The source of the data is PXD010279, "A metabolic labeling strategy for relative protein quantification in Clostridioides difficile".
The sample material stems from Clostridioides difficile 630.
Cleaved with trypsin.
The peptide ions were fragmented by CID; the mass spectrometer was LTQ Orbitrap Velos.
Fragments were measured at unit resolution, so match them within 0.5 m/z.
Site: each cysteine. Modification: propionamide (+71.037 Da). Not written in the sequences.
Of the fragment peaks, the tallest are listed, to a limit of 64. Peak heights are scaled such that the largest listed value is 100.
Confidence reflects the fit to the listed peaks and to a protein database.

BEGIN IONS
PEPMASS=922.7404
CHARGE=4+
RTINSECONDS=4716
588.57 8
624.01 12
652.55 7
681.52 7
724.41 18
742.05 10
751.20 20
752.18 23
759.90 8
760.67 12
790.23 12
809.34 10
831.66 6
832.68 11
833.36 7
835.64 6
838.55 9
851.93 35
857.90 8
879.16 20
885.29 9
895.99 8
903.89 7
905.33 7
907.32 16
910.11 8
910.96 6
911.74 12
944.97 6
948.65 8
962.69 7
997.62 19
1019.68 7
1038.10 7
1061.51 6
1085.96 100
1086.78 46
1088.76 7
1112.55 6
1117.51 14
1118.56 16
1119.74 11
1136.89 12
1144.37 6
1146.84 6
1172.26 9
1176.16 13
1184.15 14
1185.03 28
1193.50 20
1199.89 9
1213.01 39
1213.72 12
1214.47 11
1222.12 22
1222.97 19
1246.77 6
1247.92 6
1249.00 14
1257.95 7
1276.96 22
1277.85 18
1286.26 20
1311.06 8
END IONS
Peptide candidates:
  SAYSSGKPAIGVGAGNTPAIIDDSADIKTAVNSILVSK, probability 90%
PTMs: none
Chemical formula: C160H267N43O56
Error: -1.1 ppm
Explained intensity: 28%
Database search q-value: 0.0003
Protein: Aldehyde-alcohol dehydrogenase (adhE1, Q184F6)
Observed mass: 3686.932 Da
Residues whose order the peaks leave open: S1-I10, N16-T17, P18-I20, I21-K38
Assignments:
ion	m/z
y(18)++	944.97
y(21)++	1085.96
y(21)+++	724.41
y(23)++	1193.50
y(24)++	1222.12
y(25)+++	838.55
b(10)	962.69
b(11)	1019.68
b(12)	1118.56
b(14)	1246.77
b(14)++	624.01
b(15)++	652.55
b(17)++	759.90
b(12) M+1	1119.74